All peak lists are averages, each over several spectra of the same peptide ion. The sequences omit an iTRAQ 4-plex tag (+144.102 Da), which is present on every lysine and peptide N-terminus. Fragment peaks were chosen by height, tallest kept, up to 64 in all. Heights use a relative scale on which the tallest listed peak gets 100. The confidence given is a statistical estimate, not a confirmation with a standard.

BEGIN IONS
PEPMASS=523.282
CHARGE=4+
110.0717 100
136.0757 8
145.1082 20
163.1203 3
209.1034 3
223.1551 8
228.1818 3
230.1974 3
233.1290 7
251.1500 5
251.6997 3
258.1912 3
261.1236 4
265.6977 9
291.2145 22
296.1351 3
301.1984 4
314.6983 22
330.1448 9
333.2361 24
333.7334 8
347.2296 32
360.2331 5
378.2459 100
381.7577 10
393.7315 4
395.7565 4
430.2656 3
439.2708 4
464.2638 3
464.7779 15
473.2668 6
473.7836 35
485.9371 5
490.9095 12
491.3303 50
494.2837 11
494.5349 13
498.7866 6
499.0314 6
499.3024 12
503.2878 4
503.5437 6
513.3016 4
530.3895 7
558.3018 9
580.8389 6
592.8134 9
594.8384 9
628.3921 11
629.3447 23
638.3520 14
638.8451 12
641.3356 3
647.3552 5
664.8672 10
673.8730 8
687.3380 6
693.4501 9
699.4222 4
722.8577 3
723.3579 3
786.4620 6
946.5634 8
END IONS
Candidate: LKYPSS(+79.97)PYSAHISK, 95% or LKYPS(+79.97)SPYSAHISK, 5%
Modified residues: phosphorylation on S6
Bonds covered: 11 of 13
Protein match: Tetratricopeptide repeat protein 28 (Ttc28, Q80XJ3)
Position in protein: 2277-2290
Species: Mus musculus
Marked peaks under the best match: 110.0717 -> immonium H | 136.0757 -> immonium Y | 145.1082 -> intact tag | 209.1034 -> int AH | 223.1551 -> int HI-CO | 230.1974 -> a1 | 233.1290 -> int YP-CO | 251.1500 -> int HI | 258.1912 -> b1 | 261.1236 -> int YP | 265.6977 -> b2 2+ | 291.2145 -> y1 | 296.1351 -> int SAH | 314.6983 -> y4 2+ | 347.2296 -> b3 2+ | 360.2331 -> y2-H2O | 378.2459 -> y2 | 393.7315 -> y6 2+ | 395.7565 -> b4 2+ | 430.2656 -> b5-H2O 2+ | 439.2708 -> b5 2+ | 473.7836 -> b6-H3PO4 2+ | 491.3303 -> y3 | 498.7866 -> precursor-H3PO4 4+ | 499.0314 -> precursor-H3PO4 4+ isotope | 530.3895 -> b2 | 558.3018 -> y9-H3PO4 2+ | 628.3921 -> y4 | 647.3552 -> b9-H3PO4 2+ | 687.3380 -> b9-H2O 2+ | 693.4501 -> b3 | 699.4222 -> y5 | 722.8577 -> b10-H2O 2+ | 723.3579 -> b10-NH3 2+ | 786.4620 -> y6 | 946.5634 -> b6-H3PO4

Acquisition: The sample was obtained from Mus musculus. The fragments were produced by HCD.